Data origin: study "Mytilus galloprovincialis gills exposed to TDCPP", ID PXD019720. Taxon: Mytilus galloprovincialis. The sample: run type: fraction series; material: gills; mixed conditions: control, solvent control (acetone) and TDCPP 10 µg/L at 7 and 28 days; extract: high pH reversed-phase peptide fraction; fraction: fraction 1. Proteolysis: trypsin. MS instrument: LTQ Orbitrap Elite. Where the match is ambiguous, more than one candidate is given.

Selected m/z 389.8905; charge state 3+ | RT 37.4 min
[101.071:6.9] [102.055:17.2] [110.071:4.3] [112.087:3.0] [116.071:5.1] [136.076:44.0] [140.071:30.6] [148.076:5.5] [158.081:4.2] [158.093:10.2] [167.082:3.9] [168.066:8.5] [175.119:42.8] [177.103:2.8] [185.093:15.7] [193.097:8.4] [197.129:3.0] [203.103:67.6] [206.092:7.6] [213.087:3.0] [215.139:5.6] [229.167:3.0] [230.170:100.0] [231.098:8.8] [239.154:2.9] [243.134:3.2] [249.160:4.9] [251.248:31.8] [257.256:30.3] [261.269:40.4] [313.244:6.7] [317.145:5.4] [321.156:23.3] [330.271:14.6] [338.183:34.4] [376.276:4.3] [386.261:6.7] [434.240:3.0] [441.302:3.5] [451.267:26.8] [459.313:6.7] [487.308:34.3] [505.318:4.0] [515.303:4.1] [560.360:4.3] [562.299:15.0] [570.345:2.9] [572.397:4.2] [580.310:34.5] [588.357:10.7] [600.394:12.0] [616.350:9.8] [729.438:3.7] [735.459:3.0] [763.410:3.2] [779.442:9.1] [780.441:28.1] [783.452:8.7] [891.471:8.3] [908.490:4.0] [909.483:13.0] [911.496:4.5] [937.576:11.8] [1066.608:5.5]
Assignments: 175.119 y1 +R, 338.183 y2 +Y, 451.267 y3 +L, 580.310 y4 +E, 937.576 y5 +K(+229.16), 1066.608 y6 +E, 231.098 b2 +TE, 588.357 b3 +K(+229.16), 158.093 y1-17, 321.156 y2-17, 434.240 y3-17, 562.299 y4-18, 213.087 b2-18, 570.345 b3-18, 203.103 a2, 560.360 a3, 600.394 internal K(+229.16)EL, 616.350 internal EK(+229.16)E, 729.438 internal EK(+229.16)EL, 102.055 imm. E, 112.087 imm. R-17, 136.076 imm. Y, 230.170 tag ion
Candidates: {"TEK(+229.16)ELYR": "99%"}
Molecular formula: C49[13C]4H87N12[15N]O16; Mass error: -0.1 ppm; Matched intensity: 55%; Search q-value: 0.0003; Observed mass: 1166.650 Da; Residues whose order the peaks leave open: none